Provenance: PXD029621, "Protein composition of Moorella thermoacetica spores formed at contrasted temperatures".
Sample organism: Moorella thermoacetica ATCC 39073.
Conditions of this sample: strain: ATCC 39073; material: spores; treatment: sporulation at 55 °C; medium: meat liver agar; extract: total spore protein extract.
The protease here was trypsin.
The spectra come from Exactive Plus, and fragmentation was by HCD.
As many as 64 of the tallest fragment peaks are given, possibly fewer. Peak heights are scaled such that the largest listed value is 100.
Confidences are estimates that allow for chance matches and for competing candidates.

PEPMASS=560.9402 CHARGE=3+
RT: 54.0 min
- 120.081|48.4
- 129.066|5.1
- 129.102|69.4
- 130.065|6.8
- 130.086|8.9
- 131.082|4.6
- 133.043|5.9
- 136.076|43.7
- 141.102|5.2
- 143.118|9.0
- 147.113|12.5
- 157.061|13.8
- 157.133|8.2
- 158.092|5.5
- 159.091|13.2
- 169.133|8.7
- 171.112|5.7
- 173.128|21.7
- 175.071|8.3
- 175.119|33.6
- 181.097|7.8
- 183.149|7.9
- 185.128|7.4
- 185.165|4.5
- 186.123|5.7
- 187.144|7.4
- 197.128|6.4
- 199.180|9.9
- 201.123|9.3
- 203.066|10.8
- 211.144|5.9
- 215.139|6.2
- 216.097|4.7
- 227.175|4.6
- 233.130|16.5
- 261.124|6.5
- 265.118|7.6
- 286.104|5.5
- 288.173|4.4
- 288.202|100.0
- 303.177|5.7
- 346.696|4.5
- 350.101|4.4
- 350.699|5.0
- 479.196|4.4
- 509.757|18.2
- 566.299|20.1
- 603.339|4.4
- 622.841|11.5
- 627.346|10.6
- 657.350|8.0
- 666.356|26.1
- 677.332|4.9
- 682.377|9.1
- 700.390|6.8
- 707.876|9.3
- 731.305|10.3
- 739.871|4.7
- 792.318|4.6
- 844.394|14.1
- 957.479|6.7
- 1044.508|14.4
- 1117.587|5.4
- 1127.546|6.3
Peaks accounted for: y1 at 175.119 | y2 at 288.202 | y8²⁺ at 509.757 | y9²⁺ at 566.299 | y10²⁺ at 622.841 | y11²⁺ at 666.356 | y12²⁺ at 739.871 | b2 at 203.066 | b3 at 350.101 | y1-NH3 at 158.092 | y11-H2O²⁺ at 657.350 | y12-CH4SO²⁺ at 707.876 | b3-CH4SO at 286.104 | a2 at 175.071 | imm. W at 159.091
Potential peptides:
- SDM(ox)SLIGTWRDDIR	firm
Molecular formula: C70H113N21O25S
Mass error: +3.0 ppm
Intensity explained: 35%
Bond coverage: 7 of 13
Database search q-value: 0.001
Observed mass: 1679.799 Da